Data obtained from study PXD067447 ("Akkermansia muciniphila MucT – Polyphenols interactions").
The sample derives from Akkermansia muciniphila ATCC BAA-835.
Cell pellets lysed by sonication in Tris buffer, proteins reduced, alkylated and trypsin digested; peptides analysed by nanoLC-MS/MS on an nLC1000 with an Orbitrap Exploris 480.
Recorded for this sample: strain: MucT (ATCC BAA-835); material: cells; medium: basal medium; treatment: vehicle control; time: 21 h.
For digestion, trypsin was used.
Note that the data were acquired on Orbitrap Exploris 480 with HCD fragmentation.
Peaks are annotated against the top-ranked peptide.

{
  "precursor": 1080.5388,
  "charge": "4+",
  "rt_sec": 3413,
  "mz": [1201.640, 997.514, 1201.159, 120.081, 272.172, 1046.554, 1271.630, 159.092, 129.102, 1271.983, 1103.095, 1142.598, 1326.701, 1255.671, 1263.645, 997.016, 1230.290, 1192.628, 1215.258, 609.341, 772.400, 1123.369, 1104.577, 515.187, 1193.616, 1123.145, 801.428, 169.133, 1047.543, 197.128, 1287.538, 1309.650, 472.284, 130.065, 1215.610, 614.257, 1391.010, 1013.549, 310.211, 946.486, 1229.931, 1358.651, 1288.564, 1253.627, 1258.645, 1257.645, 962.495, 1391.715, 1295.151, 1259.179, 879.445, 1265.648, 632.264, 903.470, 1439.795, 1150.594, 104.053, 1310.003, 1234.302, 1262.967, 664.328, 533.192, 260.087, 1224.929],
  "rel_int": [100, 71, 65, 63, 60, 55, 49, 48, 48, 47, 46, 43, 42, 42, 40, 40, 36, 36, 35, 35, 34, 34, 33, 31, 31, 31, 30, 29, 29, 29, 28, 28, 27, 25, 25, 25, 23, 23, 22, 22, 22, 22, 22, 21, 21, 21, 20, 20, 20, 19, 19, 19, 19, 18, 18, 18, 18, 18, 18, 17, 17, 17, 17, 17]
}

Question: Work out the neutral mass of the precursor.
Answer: Multiplying (m/z − 1.00728) by 4 gives a neutral mass of 4318.126 Da.

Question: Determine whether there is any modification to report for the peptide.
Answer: No modification to report.

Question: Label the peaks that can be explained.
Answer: 272.172 -> y2+ +PR | 472.284 -> y4+ +SI | 609.341 -> y5+ +H | 772.400 -> y6+ +Y | 1013.549 -> y8+ +QL | 1142.598 -> y9+ +E | 1255.671 -> y10+ +L | 1326.701 -> y11+ +A | 1439.795 -> y12+ +L | 946.486 -> y16++ | 997.016 -> y17++ +T | 1046.554 -> y18++ +V | 1103.095 -> y19++ +L | 1201.159 -> y21++ +PV | 1258.645 -> y22++ +D | 1229.931 -> y31+++ | 1262.967 -> y32+++ +V | 260.087 -> b3+ +SDG | 533.192 -> b5+ +SW | 632.264 -> b6+ +V | 1192.628 -> y21-NH3++ | 515.187 -> b5-H2O+ | 614.257 -> b6-H2O+ | 310.211 -> internal PVL | 159.092 -> imm W | 997.514 -> y17++ isotope

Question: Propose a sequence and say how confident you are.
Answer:
1. SDGSWVNTNNRWWEADPVLVTSYCVLALEQLYHSIPR (0.90)

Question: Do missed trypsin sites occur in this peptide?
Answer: Missed cleavage count: 1; located after R11.